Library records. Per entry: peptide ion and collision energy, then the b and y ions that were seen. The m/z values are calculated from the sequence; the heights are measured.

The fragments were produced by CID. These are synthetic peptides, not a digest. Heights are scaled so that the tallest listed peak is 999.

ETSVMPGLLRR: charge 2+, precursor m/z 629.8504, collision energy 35
231.098 11 b_2
307.708 13 y_5++
318.130 17 b_3
331.220 43 y_2
356.235 185 y_6++
417.198 81 b_4
421.755 113 y_7++
444.304 92 y_3
471.289 112 y_8++
514.805 186 y_9++
542.795 44 b_10++
548.238 90 b_5
557.388 60 y_4
565.329 999 y_10++
614.410 191 y_5
645.291 45 b_6
702.313 60 b_7
711.462 334 y_6
815.397 15 b_8
842.503 101 y_7
928.481 80 b_9
941.571 78 y_8
1028.603 35 y_9
1084.582 240 b_10
1129.651 274 y_10

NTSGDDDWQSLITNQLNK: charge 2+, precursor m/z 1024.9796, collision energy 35
303.130 2 b_3
360.151 2 b_4
374.240 87 y_3
475.178 18 b_5
502.298 88 y_4
590.205 36 b_6
616.341 204 y_5
705.232 87 b_7
717.389 999 y_6
730.381 7 y_12++
830.473 620 y_7
845.408 7 y_14++
891.312 72 b_8
917.434 407 y_16++
943.557 182 y_8
1030.589 109 y_9
1106.402 55 b_10
1158.648 223 y_10
1219.486 125 b_11
1332.570 227 b_12
1344.727 128 y_11
1433.618 52 b_13
1459.754 81 y_12
1547.661 26 b_14
1574.781 54 y_13
1675.719 60 b_15
1689.808 15 y_14
1746.829 40 y_15
1788.803 93 b_16
1833.861 11 y_16
1902.846 27 b_17

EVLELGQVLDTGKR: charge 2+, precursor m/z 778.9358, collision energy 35
229.118 25 b_2
303.214 13 y_2
342.202 39 b_3
360.235 61 y_3
461.283 556 y_4
471.245 119 b_4
487.275 21 y_9++
543.817 132 y_10++
576.310 336 y_5
584.329 101 b_5
608.338 127 y_11++
641.350 44 b_6
664.880 380 y_12++
689.394 468 y_6
691.880 27 b_13++
714.414 81 y_13++
788.462 246 y_7
868.477 125 b_8
916.521 143 y_8
973.543 999 y_9
981.562 68 b_9
1086.627 450 y_10
1096.589 151 b_10
1197.636 39 b_11
1215.669 130 y_11
1254.658 4 b_12
1328.753 49 y_12
1382.753 31 b_13

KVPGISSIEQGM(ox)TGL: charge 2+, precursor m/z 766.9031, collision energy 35
228.171 67 b_2
290.171 35 y_3
325.223 5 b_3
335.200 7 b_7++
382.245 5 b_4
437.206 26 y_4
456.263 19 b_9++
494.228 54 y_5
495.329 203 b_5
520.293 15 b_10++
582.361 64 b_6
622.286 227 y_6
622.321 227 b_12++
669.393 75 b_7
672.845 140 b_13++
701.356 913 b_14++
751.329 214 y_7
782.477 244 b_8
864.413 35 y_8
911.520 223 b_9
951.445 100 y_9
1038.477 275 y_10
1039.578 322 b_10
1096.600 40 b_11
1151.561 22 y_11
1208.583 12 y_12
1243.635 121 b_12
1305.635 999 y_13
1344.683 2 b_13
1401.704 7 b_14
1404.704 24 y_14

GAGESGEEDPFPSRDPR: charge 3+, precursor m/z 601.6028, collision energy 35
175.119 12 y_1
186.087 2 b_3
194.103 2 y_3++
272.154 419 y_4++
272.172 419 y_2
315.130 20 b_4
387.199 1 y_3
402.162 18 b_5
437.730 1 y_7++
459.183 4 b_6
486.257 104 y_8++
543.770 12 y_9++
588.226 6 b_7
608.291 3 y_10++
630.332 1 y_5
672.813 22 y_11++
701.323 128 y_12++
708.805 4 b_14++
717.269 10 b_8
727.385 1 y_6
744.839 210 y_13++
766.318 999 b_15++
809.361 17 y_14++
832.296 79 b_9
837.871 110 y_15++
873.390 1 y_16++
874.453 1 y_7
929.348 1 b_10
971.506 2 y_8
1076.417 17 b_11
1173.469 1 b_12
1260.501 1 b_13

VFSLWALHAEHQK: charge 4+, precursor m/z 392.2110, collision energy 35
138.082 1 y_3+++
138.089 1 y_2++
147.113 2 y_1
181.096 1 y_4+++
247.144 139 b_2
250.461 3 y_6+++
271.140 1 y_4++
275.171 5 y_2
288.156 15 y_7+++
306.659 5 y_5++
311.835 41 y_8+++
334.176 18 b_3
373.861 106 y_9+++
375.188 64 y_6++
411.556 55 y_10+++
431.730 154 y_7++
440.567 638 y_11+++
447.260 16 b_4
467.249 539 y_8++
473.910 8 b_12+++
477.763 24 b_8++
489.589 467 y_12+++
513.282 1 b_9++
541.273 4 y_4
560.288 999 y_9++
577.803 1 b_10++
612.310 9 y_5
616.830 114 y_10++
633.340 6 b_5
660.346 42 y_11++
704.377 4 b_6
710.362 1 b_12++
733.881 1 y_12++
749.369 3 y_6
817.461 1 b_7
862.453 1 y_7
933.490 1 y_8

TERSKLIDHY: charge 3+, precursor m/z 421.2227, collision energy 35
182.081 160 y_1
194.103 1 b_3++
231.098 49 b_2
237.619 1 b_4++
274.129 20 y_4++
301.666 122 b_5++
319.140 96 y_2
330.671 199 y_5++
358.208 413 b_6++
387.199 41 b_3
394.719 34 y_6++
434.167 182 y_3
438.235 11 y_7++
472.264 100 b_8++
474.231 22 b_4
516.285 119 y_8++
540.793 999 b_9++
547.251 352 y_4
580.807 64 y_9++
602.326 299 b_5
660.335 173 y_5
715.410 14 b_6
788.430 1 y_6
828.494 4 b_7
875.462 1 y_7
943.521 6 b_8

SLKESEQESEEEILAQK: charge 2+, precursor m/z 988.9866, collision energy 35
275.171 2 y_2
329.218 43 b_3
346.208 207 y_3
458.261 197 b_4
459.293 316 y_4
466.222 2 b_8++
480.256 3 y_8++
545.293 56 b_5
572.377 184 y_5
574.259 5 b_10++
588.293 15 y_10++
638.781 39 b_11++
674.336 213 b_6
701.419 178 y_6
703.302 54 b_12++
716.844 23 y_12++
759.844 40 b_13++
760.360 40 y_13++
802.394 157 b_7
816.386 51 b_14++
824.881 14 y_14++
830.462 246 y_7
851.905 37 b_15++
888.929 999 y_15++
915.934 54 b_16++
931.437 263 b_8
945.471 38 y_16++
959.504 178 y_8
1018.469 61 b_9
1046.536 706 y_9
1147.511 111 b_10
1175.579 441 y_10
1276.554 131 b_11
1303.638 450 y_11
1405.597 195 b_12
1432.680 227 y_12
1518.681 364 b_13
1519.712 750 y_13
1631.765 410 b_14
1648.755 370 y_14
1702.802 251 b_15
1776.850 13 y_15
1830.860 56 b_16

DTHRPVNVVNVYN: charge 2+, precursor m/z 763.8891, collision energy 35
217.082 1 b_2
296.124 54 y_2
354.141 21 b_3
395.193 31 y_3
410.707 18 b_7++
460.241 55 b_8++
509.235 55 y_4
510.242 271 b_4
566.797 462 b_10++
587.322 17 y_10++
608.304 69 y_5
616.331 880 b_11++
655.852 65 y_11++
697.862 999 b_12++
706.363 446 b_6
706.376 446 y_12++
707.372 205 y_6
820.406 41 b_7
821.415 53 y_7
919.474 142 b_8
920.484 76 y_8
1017.536 67 y_9
1018.543 355 b_9
1132.586 88 b_10
1173.637 30 y_10
1231.654 96 b_11
1310.696 3 y_11
1394.718 5 b_12

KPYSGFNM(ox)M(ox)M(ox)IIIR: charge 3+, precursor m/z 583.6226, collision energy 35
175.119 170 y_1
195.113 13 b_3++
201.147 25 y_3++
226.155 118 b_2
267.140 25 b_5++
288.203 469 y_2
331.207 95 y_5++
340.674 37 b_6++
389.218 197 b_3
397.695 32 b_7++
401.287 999 y_3
404.725 324 y_6++
471.213 309 b_8++
476.250 130 b_4
478.242 726 y_7++
514.371 745 y_4
533.272 126 b_5
535.264 770 y_8++
544.731 260 b_9++
608.798 47 y_9++
618.248 277 b_10++
637.309 87 y_10++
661.407 679 y_5
674.790 389 b_11++
680.340 449 b_6
680.825 449 y_11++
731.332 394 b_12++
762.356 264 y_12++
787.874 287 b_13++
794.383 372 b_7
808.442 424 y_6
810.883 167 y_13++
941.419 107 b_8
955.477 144 y_7
1069.520 19 y_8
1088.454 29 b_9
1235.489 5 b_10
1348.573 1 b_11
1360.642 2 y_11

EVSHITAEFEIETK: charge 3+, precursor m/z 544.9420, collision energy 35
189.105 1 y_3++
227.108 4 b_4++
229.118 9 b_2
245.647 20 y_4++
248.160 194 y_2
310.169 61 y_5++
316.150 114 b_3
334.174 16 b_6++
369.693 15 b_7++
377.203 299 y_3
383.703 925 y_6++
434.214 105 b_8++
448.224 185 y_7++
453.209 25 b_4
483.743 185 y_8++
490.287 880 y_4
507.748 153 b_9++
534.266 49 y_9++
566.293 13 b_5
572.269 140 b_10++
619.330 999 y_5
659.338 11 y_11++
667.341 79 b_6
693.333 92 b_12++
702.854 227 y_12++
738.378 52 b_7
743.857 63 b_13++
752.388 8 y_13++
766.398 969 y_6
867.421 99 b_8
895.441 149 y_7
966.478 79 y_8
1014.489 12 b_9
1067.526 6 y_9
1143.532 10 b_10
1180.610 1 y_10
1256.616 1 b_11